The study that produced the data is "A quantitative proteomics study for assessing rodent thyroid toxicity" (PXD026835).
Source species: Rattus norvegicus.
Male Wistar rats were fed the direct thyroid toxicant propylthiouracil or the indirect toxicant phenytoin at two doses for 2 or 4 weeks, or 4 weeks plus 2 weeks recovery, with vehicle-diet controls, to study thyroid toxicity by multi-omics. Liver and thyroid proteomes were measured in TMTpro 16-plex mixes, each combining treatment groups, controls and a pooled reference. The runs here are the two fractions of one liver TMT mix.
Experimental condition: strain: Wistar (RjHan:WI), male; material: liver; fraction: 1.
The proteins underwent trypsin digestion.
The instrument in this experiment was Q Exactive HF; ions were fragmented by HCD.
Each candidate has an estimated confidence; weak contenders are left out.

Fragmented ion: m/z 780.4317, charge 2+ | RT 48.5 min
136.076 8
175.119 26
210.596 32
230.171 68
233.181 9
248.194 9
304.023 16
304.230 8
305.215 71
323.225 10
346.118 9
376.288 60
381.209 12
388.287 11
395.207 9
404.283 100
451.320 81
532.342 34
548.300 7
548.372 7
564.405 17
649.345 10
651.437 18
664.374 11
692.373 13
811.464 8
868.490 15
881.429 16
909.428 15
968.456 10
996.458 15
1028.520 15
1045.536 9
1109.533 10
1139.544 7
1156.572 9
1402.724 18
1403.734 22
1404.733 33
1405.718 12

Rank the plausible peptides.
1) [+304.2071]-VQC[+57.0215]GC[+57.0215]SLK[+304.2071], probability 99%

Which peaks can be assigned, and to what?
intact tag: 305.215
internal QC[+57.0215]G: 346.118
a1: 376.288
b1: 404.283
y1: 451.320
b2: 532.342
y2: 564.405
y3: 651.437
a3: 664.374
b3: 692.373
y4: 811.464
y5: 868.490
a5: 881.429
b5: 909.428
b6: 996.458
y6: 1028.520
b7: 1109.533
y7-17: 1139.544
y7: 1156.572